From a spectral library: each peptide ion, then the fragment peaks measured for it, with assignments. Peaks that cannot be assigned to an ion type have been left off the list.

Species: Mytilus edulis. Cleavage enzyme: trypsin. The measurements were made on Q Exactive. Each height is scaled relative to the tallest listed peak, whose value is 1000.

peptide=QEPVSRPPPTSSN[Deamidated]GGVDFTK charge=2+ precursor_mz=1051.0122
x=230.112 y=96 [a2]
x=230.148 y=55 [y2-H2O]
x=248.159 y=194 [y2]
x=258.106 y=95 [b2]
x=395.227 y=311 [y3]
x=440.258 y=103 [int PVSR]
x=510.250 y=181 [y4]
x=680.336 y=249 [b6-NH3]
x=697.357 y=295 [b6]
x=723.361 y=305 [y7]
x=844.886 y=43 [b17-H2O++]
x=922.459 y=226 [y18++]
x=922.959 y=341 [y18++ isotope]
x=925.424 y=42 [y9]
x=1012.454 y=45 [y10]
x=1042.006 y=106 [p-H2O++]
x=1042.503 y=609 [p-NH3++]
x=1042.996 y=1000 [p-NH3++ isotope]
x=1307.617 y=103 [y13]
x=1361.641 y=105 [b13-NH3]
x=1378.657 y=270 [b13]
x=1404.655 y=224 [y14]
x=1492.692 y=94 [b15]
x=1689.770 y=137 [b17-NH3]
x=1690.774 y=162 [b17-NH3 isotope]
x=1706.799 y=210 [b17]
x=1707.795 y=287 [b17 isotope]
Match probability: 99%

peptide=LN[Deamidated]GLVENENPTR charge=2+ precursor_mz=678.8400
x=175.118 y=282 [y1]
x=199.106 y=153 [int PT]
x=201.122 y=130 [a2]
x=258.143 y=252 [a3]
x=286.138 y=483 [b3]
x=356.190 y=155 [y3-NH3]
x=373.216 y=210 [y3]
x=487.256 y=251 [y4]
x=730.343 y=516 [y6]
x=841.372 y=181 [y7-H2O]
x=859.388 y=1000 [y7]
x=958.453 y=824 [y8]
x=1071.528 y=147 [y9]
x=1128.551 y=190 [y10]
x=1243.583 y=301 [y11]
Match probability: 99%

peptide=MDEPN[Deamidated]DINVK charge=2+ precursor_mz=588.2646
x=84.045 y=113 [E-H2O immonium]
x=84.081 y=160 [K-NH3 immonium]
x=86.096 y=1000 [L/I immonium]
x=102.055 y=156 [E immonium]
x=104.052 y=348 [M immonium]
x=129.102 y=240 [y1-H2O]
x=130.086 y=94 [y1-NH3]
x=147.112 y=215 [y1]
x=219.079 y=267 [a2]
x=245.075 y=148 [int DE]
x=247.073 y=617 [b2]
x=328.111 y=151 [int PN[Deamidated]D]
x=360.221 y=138 [y3]
x=400.708 y=160 [y7++]
x=473.305 y=147 [y4]
x=555.239 y=103 [int PN[Deamidated]DIN]
x=654.308 y=114 [int PN[Deamidated]DINV]
x=703.357 y=230 [y6]
x=800.409 y=616 [y7]
Match probability: 95%